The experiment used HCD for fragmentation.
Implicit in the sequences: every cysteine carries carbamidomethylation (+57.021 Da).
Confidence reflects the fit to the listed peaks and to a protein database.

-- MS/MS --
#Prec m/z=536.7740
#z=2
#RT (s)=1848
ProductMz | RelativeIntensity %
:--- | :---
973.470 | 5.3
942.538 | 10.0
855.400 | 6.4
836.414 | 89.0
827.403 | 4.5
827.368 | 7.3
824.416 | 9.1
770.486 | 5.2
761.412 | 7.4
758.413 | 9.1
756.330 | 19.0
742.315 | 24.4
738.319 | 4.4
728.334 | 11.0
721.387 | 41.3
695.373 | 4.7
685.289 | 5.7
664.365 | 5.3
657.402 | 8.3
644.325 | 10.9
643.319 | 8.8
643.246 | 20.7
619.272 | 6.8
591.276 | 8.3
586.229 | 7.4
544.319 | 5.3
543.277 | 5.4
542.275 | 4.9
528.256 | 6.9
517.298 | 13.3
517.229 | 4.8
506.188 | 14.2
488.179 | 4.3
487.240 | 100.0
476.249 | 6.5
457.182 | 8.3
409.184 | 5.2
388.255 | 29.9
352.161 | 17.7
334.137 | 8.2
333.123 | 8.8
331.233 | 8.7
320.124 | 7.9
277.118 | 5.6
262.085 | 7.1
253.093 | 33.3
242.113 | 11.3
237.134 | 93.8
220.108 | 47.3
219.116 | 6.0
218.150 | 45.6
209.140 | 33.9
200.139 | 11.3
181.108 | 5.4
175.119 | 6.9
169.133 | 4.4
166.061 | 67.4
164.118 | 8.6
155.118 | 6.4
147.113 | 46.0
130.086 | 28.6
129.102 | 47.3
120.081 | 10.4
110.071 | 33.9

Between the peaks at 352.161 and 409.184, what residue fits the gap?
Here the gap is 57.023, a match for glycine (G) with its residue mass of 57.021.

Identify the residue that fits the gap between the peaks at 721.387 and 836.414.
Here the gap is 115.027, a match for aspartate (D) with its residue mass of 115.027.

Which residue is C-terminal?
Lysine, written K.

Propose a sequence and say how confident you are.
VHDGFEGLAK, confident

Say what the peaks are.
147.113 is y1+; 218.150 is y2+; 331.233 is y3+; 388.255 is y4+; 517.298 is y5+; 664.365 is y6+; 721.387 is y7+; 836.414 is y8+; 973.470 is y9+; 487.240 is y9++; 237.134 is b2+; 352.161 is b3+; 409.184 is b4+; 685.289 is b6+; 742.315 is b7+; 855.400 is b8+; 129.102 is y1-H2O+; 130.086 is y1-NH3+; 200.139 is y2-H2O+; 209.140 is a2+; 827.403 is a8+; 528.256 is p-NH3++; 253.093 is int(HD); 277.118 is int(FE); 320.124 is int(DGF); 334.137 is int(GFE); 457.182 is int(HDGF); 110.071 is imm. H; 120.081 is imm. F

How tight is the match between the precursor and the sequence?
A theoretical m/z of 536.7747 puts the error at -1.4 ppm.

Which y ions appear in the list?
y1, y2, y3, y4, y5, y6, y7, y8 and y9.